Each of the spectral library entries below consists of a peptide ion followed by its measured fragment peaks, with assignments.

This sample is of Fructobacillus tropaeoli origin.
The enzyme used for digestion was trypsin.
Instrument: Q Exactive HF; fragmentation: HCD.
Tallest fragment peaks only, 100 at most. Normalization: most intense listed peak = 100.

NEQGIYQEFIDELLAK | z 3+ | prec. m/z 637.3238
    56.050 2
    69.070 4
    70.029 2
    70.066 1
    72.081 6
    84.045 46 "imm(E-18)"
    84.081 6 "imm(K-17)"
    86.097 88 "imm(L/I)"
    87.056 5 "a1"
    88.040 14 "imm(D)"
    101.071 33 "imm(Q)"
    102.055 29 "imm(E)"
    102.063 2
    119.049 1
    120.071 2
    120.081 100 "imm(F)"
    129.066 5
    129.102 8 "y1-18"
    130.050 1
    130.086 6 "y1-17"
    136.063 2
    136.076 72 "imm(Y)"
    143.118 3 "int GI-28"
    147.113 12 "y1"
    171.076 1
    171.113 1 "int GI"
    181.097 10
    185.128 1 "int LA"
    186.088 4 "int QG"
    199.070 3
    199.179 2
    200.139 3 "y2-18"
    201.123 3 "y2-17"
    212.798 16
    216.097 8 "a2"
    218.149 20 "y2"
    226.082 6 "b2-18"
    229.118 5 "int ID"
    230.114 2 "int EQ-28"
    231.112 2
    233.165 14 "int FI-28"
    240.098 3 "int EQ-18"
    241.082 4
    243.134 2 "int EL"
    244.092 10 "b2"
    245.076 12 "int DE"
    249.122 2 "int EF-28"
    254.149 2
    258.108 8 "int EQ"
    259.107 1 "int EF-18"
    261.120 1
    261.160 3 "int FI"
    268.093 2
    271.176 3
    275.102 3
    277.118 2 "int EF"
    278.114 1
    282.146 1
    292.128 17 "int YQ"
    299.171 4 "int QGI"
    303.747 2
    312.156 1
    325.114 4
    331.234 16 "y3"
    338.100 1
    343.123 6
    355.125 2 "b3-17"
    358.160 20 "int IDE"
    372.151 9 "b3"
    376.186 2 "int FID"
    382.210 2
    404.145 4
    410.202 2
    411.161 2 "b4-18"
    412.145 4 "b4-17"
    421.173 6 "int YQE"
    429.171 19 "b4"
    438.199 2
    443.250 1
    444.318 7 "y4"
    471.243 9 "int IDEL"
    487.215 1
    497.235 2
    505.226 3 "int EFID"
    508.201 2
    514.262 7 "a5"
    524.243 1 "b5-18"
    525.231 7 "b5-17"
    542.258 13 "b5"
    555.354 2 "y5-18"
    556.338 1 "y5-17"
    573.364 7 "y5"
    584.333 1
    590.313 2
    616.258 1
    618.307 2
    634.270 1
    688.393 15 "y6"
    705.318 2 "b6"
    801.472 5 "y7"
Match probability: 99%

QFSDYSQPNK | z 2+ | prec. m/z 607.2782
    50.876 4
    60.045 19 "imm(S)"
    70.066 27 "imm(P)"
    72.081 7
    72.996 4
    83.061 4
    84.045 14 "imm(Q-17)"
    84.081 26 "imm(K-17)"
    86.097 31
    87.056 6 "imm(N)"
    92.226 4
    97.008 4
    101.071 24 "a1"
    110.071 6
    120.081 21 "imm(F)"
    129.102 42 "y1-18"
    130.086 14 "y1-17"
    136.076 28 "imm(Y)"
    147.112 25 "y1"
    153.913 4
    157.061 6
    161.133 4
    167.055 4
    203.067 12 "int SD"
    203.118 8
    212.102 20 "int PN"
    213.752 4
    213.773 48
    216.097 5 "int SQ"
    218.150 9
    225.041 8
    226.118 6 "int QP"
    230.130 25
    231.112 59
    239.094 5
    244.129 7 "y2-17"
    248.139 37 "a2"
    251.103 5 "int YS"
    251.149 5
    258.122 13 "b2-18"
    259.107 20 "b2-17"
    261.156 17 "y2"
    276.134 7 "b2"
    293.514 4
    296.135 7
    303.735 16
    323.169 8
    328.126 5
    340.196 7 "y3-18"
    341.181 15 "y3-17"
    345.156 4 "b3-18"
    346.140 8 "b3-17"
    358.208 100 "y3"
    397.146 6
    404.691 4
    414.226 4
    433.177 6
    443.155 11
    460.182 11 "b4-18"
    461.168 13 "b4-17"
    469.240 8 "y4-17"
    573.297 17 "y5"
    736.358 8 "y6"
Match probability: 99%

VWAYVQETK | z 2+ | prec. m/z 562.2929
    55.055 4
    56.050 17
    70.066 11
    72.081 100 "imm(V)"
    72.086 3
    74.061 11 "imm(T)"
    84.045 10 "imm(E-18)"
    84.081 23 "imm(K-17)"
    85.177 3
    86.097 56
    87.055 3
    88.040 8
    96.316 3
    97.962 3
    101.071 8 "imm(Q)"
    102.055 11 "imm(E)"
    104.053 8
    106.049 6
    110.071 12
    116.134 3
    117.103 3
    120.081 21
    127.087 77
    129.066 3
    129.102 17 "y1-18"
    129.462 3
    130.066 12
    130.086 13 "y1-17"
    132.081 9
    136.076 10 "imm(Y)"
    143.118 6
    144.066 7
    147.113 18 "y1"
    159.078 4
    159.091 16 "imm(W)"
    159.114 3
    169.097 8
    170.060 5
    173.092 5
    173.128 5
    175.090 5
    175.120 5
    177.086 3
    177.685 3
    187.086 25
    187.107 15
    189.087 7
    201.086 3
    201.122 6
    207.114 3
    213.139 3
    215.102 3
    215.139 5
    228.134 8
    230.151 4 "y2-18"
    234.145 4
    235.108 8
    240.134 11
    248.161 6 "y2"
    258.107 6
    258.162 31 "a2"
    286.155 25 "b2"
    303.736 17
    334.176 4 "int AYV"
    357.187 5
    359.194 6 "y3-18"
    377.203 7 "y3"
    462.229 4
    487.253 4 "y4-18"
    488.237 8 "y4-17"
    505.259 5 "y4"
    554.272 5
    604.334 6 "y5"
    652.338 4
    653.342 5
    665.332 4
    714.987 4
    766.438 4
    767.394 5 "y6"
    838.422 8
Match probability: 99%